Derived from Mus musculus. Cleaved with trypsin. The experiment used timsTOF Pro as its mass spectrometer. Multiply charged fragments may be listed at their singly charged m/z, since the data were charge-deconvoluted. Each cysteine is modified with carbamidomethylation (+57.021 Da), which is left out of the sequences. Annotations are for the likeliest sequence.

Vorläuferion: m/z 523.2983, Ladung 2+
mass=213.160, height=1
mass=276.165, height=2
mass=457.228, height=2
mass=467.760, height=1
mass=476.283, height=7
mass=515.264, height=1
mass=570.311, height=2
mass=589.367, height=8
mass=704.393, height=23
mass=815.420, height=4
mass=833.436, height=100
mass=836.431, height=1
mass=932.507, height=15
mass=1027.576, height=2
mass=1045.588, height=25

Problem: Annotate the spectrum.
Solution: 276.165 y2; 476.283 y3; 589.367 y4; 704.393 y5; 833.436 y6; 932.507 y7; 213.160 b2; 457.228 b4; 570.311 b5; 815.420 y6-18; 1045.588 p

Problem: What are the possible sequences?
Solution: LVEDLK[Lactyl]TR (very likely, 90%)